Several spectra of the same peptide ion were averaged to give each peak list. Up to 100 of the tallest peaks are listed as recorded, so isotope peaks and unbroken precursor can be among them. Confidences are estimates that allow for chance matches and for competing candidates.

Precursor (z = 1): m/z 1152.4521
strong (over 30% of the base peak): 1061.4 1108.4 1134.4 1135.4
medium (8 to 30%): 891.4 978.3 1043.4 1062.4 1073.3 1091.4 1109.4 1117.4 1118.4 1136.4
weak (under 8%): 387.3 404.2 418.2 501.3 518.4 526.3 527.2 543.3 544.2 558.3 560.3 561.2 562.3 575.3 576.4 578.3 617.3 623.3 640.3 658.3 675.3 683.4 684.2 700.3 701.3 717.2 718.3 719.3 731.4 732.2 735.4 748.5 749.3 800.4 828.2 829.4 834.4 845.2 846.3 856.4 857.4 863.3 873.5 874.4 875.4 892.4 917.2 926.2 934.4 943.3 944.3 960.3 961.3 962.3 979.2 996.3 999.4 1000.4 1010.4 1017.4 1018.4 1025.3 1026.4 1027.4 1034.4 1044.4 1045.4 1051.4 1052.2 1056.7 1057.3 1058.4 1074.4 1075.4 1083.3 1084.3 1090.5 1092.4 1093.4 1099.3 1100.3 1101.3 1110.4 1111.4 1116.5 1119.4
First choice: TC(cam)GVC(cam)GNNDR
Confidence in the match: 0.99
Other possibilities: nothing close
Monoisotopic mass: 1151.4448 Da; Explained intensity: 25%; Cleavages seen: 2 of 9; Order not shown by the fragments: T1-C2, G3-D9
Fragment matches: 1135.4 prec-NH3, 1134.4 prec-H2O, 978.3 b9, 891.4 y8, 979.2 b9 iso1, 892.4 y8 iso1

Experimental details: Derived from Gallus gallus. Fragmentation mode: CID. Low-resolution MS/MS; allow 0.5 m/z on fragment masses.